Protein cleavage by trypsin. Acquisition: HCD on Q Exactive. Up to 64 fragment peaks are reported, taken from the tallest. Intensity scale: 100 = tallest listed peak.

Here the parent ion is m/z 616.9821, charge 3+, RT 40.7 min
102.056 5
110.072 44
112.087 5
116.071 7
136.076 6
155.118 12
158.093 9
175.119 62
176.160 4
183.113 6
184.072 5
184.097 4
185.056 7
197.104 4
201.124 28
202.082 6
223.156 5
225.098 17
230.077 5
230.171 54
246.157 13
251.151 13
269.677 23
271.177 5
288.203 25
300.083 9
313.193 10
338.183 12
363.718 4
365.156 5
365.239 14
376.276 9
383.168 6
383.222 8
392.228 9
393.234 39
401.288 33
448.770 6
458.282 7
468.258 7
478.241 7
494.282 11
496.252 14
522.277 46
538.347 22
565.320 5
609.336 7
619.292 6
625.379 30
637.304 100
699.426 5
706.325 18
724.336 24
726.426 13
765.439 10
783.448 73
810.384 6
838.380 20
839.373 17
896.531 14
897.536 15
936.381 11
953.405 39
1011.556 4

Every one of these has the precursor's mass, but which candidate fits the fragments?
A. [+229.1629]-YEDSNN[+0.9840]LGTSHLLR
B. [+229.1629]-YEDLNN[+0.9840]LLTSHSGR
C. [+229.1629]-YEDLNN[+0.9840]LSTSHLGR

[+229.1629]-YEDSNN[+0.9840]LGTSHLLR, candidate A.

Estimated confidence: near certain
Ion assignments: 102.056 imm. E; 110.072 imm. H; 112.087 imm. R-NH3; 136.076 imm. Y; 158.093 y1-NH3; 175.119 y1; 184.072 int SN-H2O; 197.104 int SH-CO; 202.082 int SN; 223.156 int HL-CO; 225.098 int SH; 230.077 int NN[+0.9840]; 230.171 whole tag; 251.151 int HL; 269.677 y4++; 271.177 y2-NH3; 288.203 y2; 313.193 y5++; 338.183 int SHL; 363.718 y6++; 365.239 a1; 383.168 int GTSH; 383.222 y7-H2O++; 392.228 y7++; 393.234 b1; 401.288 y3; 448.770 y8++; 494.282 a2; 522.277 b2; 538.347 y4; 619.292 b3-H2O; 625.379 y5; 637.304 b3; 706.325 b4-H2O; 724.336 b4; 726.426 y6; 765.439 y7-H2O; 783.448 y7; 810.384 a5; 838.380 b5; 896.531 y8; 897.536 y8 isotope; 936.381 b6-NH3; 953.405 b6; 1011.556 y9